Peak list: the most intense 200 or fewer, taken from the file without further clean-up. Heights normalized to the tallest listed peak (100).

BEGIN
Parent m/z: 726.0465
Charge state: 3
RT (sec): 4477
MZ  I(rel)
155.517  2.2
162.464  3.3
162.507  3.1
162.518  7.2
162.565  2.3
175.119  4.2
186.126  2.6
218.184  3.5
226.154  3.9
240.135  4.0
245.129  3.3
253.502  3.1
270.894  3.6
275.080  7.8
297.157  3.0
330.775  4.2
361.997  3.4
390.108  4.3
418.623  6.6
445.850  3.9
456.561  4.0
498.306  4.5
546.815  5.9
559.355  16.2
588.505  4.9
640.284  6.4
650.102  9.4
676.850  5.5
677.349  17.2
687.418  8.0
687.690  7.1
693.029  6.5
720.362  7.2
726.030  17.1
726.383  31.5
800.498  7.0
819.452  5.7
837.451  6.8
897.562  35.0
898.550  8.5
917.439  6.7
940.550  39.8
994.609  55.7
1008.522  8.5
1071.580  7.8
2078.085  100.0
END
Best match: NC[+57.0215]DVHKLEEGPPLQAVLTR (confidence 90%)
Modified residues: carbamidomethylation on C2
Elemental formula: C93H154N28O30S
Monoisotopic mass: 2175.1106 Da
Error: +3.2 ppm
Explained intensity: 30%
Backbone bonds with an ion: 8 of 18
From protein: Pyruvate dehydrogenase E1 component subunit alpha (LOC113048780, A0A6P6K2V7)
Position in protein: 50-68
Measured neutral mass: 2175.118 Da
Labelled peaks: y1+ at 175.119 | y5+ at 559.355 | y6+ at 687.418 | y7+ at 800.498 | y8+ at 897.562 | y9+ at 994.609 | b2+ at 275.080 | b3+ at 390.108 | b11++ at 640.284 | y3-H2O++ at 186.126 | precursor-NH3+++ at 720.362

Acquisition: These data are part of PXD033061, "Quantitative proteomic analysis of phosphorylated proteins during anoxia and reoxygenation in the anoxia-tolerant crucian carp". Sample species: Carassius carassius. Conditions of this sample: material: brain; extract: phosphopeptides (TiO2 enrichment). Protease used: trypsin. The measurements were made on Q Exactive.